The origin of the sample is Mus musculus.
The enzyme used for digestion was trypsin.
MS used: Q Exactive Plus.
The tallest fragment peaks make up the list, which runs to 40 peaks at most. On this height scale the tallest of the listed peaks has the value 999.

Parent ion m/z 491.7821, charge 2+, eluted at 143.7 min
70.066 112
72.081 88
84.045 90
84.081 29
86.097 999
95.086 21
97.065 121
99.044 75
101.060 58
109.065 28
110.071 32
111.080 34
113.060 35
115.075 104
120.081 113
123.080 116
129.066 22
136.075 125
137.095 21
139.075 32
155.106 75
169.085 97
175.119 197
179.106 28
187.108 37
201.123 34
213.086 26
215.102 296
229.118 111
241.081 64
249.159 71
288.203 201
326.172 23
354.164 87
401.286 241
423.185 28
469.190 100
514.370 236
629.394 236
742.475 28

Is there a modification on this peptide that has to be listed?
Yes, this peptide has cyclisation to pyroglutamate on the N-terminus.

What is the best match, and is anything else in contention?
  (-17.03)-QELDLLLR (0.90)
  (-17.03)-QELDLILR (0.10)
The I/L forms fit the peaks equally well.

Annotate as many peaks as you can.
- a1, 84.05
- Imm-L/I, 86.10
- y1, 175.12
- int. LD-CO, 201.12
- a2, 213.09
- int. LD, 229.12
- b2, 241.08
- y2, 288.20
- a3, 326.17
- b3, 354.16
- y3, 401.29
- b4, 469.19
- y4, 514.37
- y5, 629.39
- y6, 742.48

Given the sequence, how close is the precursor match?
+0.2 ppm, based on a calculated m/z of 491.7820.

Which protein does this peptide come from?
Alpha-N-acetylglucosaminidase (Naglu, O88325), residues 584 to 591 (other genes whose proteins hold it: 1).

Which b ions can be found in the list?
b2, b3 and b4.